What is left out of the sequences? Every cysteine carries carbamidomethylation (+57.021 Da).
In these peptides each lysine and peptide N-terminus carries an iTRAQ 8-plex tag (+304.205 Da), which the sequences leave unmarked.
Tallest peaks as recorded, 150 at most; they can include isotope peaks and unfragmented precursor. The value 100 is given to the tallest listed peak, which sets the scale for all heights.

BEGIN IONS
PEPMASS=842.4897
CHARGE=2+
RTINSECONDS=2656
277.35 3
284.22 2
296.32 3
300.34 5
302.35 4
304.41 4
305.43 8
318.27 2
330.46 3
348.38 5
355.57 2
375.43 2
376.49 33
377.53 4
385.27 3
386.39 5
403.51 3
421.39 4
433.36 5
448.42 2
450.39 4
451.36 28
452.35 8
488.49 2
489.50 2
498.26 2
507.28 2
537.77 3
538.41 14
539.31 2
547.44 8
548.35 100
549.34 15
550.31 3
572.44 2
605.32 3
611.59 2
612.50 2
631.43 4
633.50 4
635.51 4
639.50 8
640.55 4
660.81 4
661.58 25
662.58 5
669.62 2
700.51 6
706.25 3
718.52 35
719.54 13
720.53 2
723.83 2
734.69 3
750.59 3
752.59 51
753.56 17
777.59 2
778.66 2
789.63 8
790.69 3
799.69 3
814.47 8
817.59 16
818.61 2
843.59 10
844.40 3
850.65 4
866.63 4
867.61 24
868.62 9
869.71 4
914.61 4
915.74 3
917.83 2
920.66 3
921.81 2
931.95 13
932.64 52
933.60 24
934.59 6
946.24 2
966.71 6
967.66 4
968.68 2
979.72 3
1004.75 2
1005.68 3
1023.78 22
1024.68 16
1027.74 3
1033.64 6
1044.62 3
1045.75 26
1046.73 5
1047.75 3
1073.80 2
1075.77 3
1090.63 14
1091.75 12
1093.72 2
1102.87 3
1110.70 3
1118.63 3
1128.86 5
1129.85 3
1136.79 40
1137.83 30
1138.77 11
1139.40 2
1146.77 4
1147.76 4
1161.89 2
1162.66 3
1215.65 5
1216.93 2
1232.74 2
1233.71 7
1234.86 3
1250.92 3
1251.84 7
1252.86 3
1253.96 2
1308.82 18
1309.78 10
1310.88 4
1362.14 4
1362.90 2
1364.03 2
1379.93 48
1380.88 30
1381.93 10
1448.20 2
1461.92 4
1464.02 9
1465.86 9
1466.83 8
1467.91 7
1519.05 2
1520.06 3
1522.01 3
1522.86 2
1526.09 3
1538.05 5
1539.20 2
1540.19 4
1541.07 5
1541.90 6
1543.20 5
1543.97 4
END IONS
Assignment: AGDLGVDLTSK 99%
Elemental formula: C59[13C]14H126N18[15N]2O24 | Theoretical neutral mass: 1682.9664 Da | Precursor mass error: -0.9 ppm | Explained intensity: 58% | Observed mass: 1682.965 Da | Stretches of unproven order: none
Fragment matches: 548.35: b3; 932.64: b7; 752.59: y4; 1136.79: y8; 718.52: b5; 376.49: b1; 1137.83: y8 isotope; 451.36: y1; 1045.75: b8; 661.58: b4; 933.60: b7 isotope; 867.61: y5; 1023.78: y7; 1308.82: y10; 753.56: y4 isotope; 1024.68: y7 isotope; 817.59: b6; 549.34: b3 isotope; 538.41: y2; 719.54: b5 isotope; 1309.78: y10 isotope; 868.62: y5 isotope; 452.35: y1 isotope; 639.50: y3; 1251.84: y9; 966.71: y6; 700.51: b5-H2O; 662.58: b4 isotope; 1046.73: b8 isotope; 433.36: b2; 348.38: a1; 633.50: a4; 967.66: y6 isotope; 1146.77: b9; 377.53: b1 isotope; 914.61: b7-H2O; 1027.74: b8-H2O; 1005.68: y7-H2O; 1252.86: y9 isotope; 539.31: y2 isotope; 818.61: b6 isotope

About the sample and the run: The sample derives from Rattus rattus. Recorded for this sample: material: INS-1E insulinoma cells; strain: INS-1E. Digestion: trypsin. Instrument used: LTQ Orbitrap Velos. Fragmentation used: CID. Fragment m/z values are accurate only to about 0.5.